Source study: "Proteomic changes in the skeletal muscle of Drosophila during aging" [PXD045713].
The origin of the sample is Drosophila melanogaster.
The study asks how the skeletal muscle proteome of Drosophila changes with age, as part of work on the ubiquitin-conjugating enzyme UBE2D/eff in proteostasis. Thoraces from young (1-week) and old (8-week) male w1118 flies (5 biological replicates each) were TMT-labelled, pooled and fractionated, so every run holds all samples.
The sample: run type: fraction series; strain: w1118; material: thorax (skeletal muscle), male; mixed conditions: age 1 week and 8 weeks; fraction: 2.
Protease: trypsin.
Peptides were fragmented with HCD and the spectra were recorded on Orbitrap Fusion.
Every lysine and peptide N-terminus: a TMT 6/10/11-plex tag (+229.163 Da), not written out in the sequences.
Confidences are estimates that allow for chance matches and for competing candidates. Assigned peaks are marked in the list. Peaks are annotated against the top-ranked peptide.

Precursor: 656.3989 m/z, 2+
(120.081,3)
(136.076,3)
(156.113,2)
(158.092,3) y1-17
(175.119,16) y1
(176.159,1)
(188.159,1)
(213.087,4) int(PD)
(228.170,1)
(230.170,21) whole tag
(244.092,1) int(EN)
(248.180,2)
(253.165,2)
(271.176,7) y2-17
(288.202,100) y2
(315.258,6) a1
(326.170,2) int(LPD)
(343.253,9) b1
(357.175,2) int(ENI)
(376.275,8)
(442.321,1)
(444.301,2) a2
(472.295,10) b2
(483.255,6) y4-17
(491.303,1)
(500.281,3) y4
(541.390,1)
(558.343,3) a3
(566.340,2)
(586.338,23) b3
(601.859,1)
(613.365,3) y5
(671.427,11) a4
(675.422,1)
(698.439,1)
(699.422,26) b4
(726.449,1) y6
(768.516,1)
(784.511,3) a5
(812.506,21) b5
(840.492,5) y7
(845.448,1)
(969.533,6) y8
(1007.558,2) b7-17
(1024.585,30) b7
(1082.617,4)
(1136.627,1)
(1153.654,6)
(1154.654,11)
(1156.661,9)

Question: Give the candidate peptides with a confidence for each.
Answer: LENILPDLR (prob. 90%)

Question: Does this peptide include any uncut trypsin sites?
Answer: No.

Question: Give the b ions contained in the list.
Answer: b1, b2, b3, b4, b5 and b7.